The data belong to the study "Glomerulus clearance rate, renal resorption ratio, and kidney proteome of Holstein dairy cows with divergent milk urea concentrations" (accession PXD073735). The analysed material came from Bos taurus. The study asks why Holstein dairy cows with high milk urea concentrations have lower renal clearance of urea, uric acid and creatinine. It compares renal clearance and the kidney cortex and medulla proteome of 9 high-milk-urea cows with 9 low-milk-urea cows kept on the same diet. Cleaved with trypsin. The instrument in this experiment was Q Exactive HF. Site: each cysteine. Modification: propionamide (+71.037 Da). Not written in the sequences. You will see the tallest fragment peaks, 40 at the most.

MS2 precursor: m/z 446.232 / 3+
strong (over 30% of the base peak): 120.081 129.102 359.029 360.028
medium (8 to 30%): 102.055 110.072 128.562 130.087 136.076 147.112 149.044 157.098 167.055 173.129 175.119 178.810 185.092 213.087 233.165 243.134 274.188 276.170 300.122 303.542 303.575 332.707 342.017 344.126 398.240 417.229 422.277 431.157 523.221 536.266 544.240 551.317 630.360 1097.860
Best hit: SPDMLEIEFKK
Estimated probability: 99%
Mods: none
Elemental formula: C60H97N13O19S
Share of listed intensity explained: 41%
Bonds covered: 8 of 10
From protein: Argininosuccinate synthase (ASS1, P14568)
Position in protein: 219-229
Peptide ends: one end was not made by the enzyme
Order not fixed by the main ion series: S1-P2, F9-K10
Identified fragments: 102.055 immonium E, 120.081 immonium F, 129.102 y1-H2O, 130.087 y1-NH3, 147.112 y1, 157.098 a2, 185.092 b2, 300.122 b3, 332.707 y5²⁺, 344.126 int. PDM, 422.277 y3, 431.157 b4, 544.240 b5, 551.317 y4